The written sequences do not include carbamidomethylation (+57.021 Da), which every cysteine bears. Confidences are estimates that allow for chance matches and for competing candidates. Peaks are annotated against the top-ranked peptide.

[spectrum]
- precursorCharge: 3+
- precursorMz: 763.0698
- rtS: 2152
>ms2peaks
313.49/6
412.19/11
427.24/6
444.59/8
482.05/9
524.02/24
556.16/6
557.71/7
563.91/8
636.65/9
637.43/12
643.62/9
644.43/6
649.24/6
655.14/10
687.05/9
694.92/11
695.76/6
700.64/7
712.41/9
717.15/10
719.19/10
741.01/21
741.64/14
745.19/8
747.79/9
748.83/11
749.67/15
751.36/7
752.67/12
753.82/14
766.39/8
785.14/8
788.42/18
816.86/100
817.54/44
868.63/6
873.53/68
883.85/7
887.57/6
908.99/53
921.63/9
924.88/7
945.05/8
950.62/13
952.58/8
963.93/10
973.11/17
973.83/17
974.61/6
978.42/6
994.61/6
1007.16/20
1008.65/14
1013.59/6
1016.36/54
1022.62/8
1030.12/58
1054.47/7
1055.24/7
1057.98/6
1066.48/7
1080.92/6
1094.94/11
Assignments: 788.42 (y14(2+)) | 816.86 (y15(2+)) | 873.53 (y16(2+)) | 908.99 (y17(2+)) | 973.83 (y18(2+)) | 1030.12 (y19(2+)) | 712.41 (b7) | 637.43 (b6-18)
Leading candidate: EVLEAIGADTVILPEKETGM[Oxidation]R
Certainty: 0.99
Molecular formula: C98H167N25O35S | Theoretical neutral mass: 2286.1777 Da | Precursor error: +4.3 ppm | Backbone bonds with an ion: 6 of 20 | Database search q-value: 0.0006 | Source protein: Trk system potassium uptake protein TrkA (C8U37_11844, A0A2T5IEH2) | Protein positions: 107-127 | Precursor neutral mass: 2286.188 Da | Stretches of unproven order: E1-V2, A8-R21

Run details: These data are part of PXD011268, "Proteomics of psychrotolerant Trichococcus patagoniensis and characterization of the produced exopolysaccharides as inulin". The specimen is from Trichococcus patagoniensis. Conditions of this sample: strain: DSM 18806T; material: cells; treatment: growth at 0 °C; extract: French press lysate, in-gel tryptic digest; fraction: gel slice d. For digestion, trypsin was used. MS instrument: LTQ Orbitrap | fragmentation: CID. Low-resolution MS/MS; allow 0.5 m/z on fragment masses.